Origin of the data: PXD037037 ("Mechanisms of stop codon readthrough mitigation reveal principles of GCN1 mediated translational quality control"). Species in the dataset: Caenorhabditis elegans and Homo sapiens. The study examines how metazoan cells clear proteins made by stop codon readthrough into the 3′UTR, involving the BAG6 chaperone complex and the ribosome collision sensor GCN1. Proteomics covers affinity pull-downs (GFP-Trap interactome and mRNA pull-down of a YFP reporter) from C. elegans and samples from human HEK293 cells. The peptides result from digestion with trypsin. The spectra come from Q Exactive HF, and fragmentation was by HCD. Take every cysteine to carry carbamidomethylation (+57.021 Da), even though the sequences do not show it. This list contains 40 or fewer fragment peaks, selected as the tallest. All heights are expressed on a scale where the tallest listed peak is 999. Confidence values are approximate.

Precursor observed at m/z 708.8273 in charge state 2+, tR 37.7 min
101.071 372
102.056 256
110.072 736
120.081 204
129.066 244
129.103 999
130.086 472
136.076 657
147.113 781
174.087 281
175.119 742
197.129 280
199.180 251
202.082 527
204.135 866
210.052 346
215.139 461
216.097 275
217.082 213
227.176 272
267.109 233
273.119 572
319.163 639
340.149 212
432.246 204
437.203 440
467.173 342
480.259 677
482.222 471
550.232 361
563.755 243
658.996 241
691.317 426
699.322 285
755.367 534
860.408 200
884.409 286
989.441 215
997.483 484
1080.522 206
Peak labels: 147.113 is y1 +K, 204.135 is y2 +G, 319.163 is y3 +D, 432.246 is y4 +L, 755.367 is y7 +GEH, 884.409 is y8 +E, 997.483 is y9 +L, 202.082 is b2 +NS, 273.119 is b3 +A, 129.103 is y1-H2O, 130.086 is y1-NH3, 563.755 is y10-H2O^2, 174.087 is a2, 267.109 is EH internal, 102.056 is imm. E, 110.072 is imm. H
Sequence: NSAM(+15.99)LEGEHLDGK, confident, 99%
Molecular formula: C57H93N17O23S; Precursor mass error: +3.5 ppm; Intensity explained: 49%; Species: Caenorhabditis elegans; Precursor neutral mass: 1415.640 Da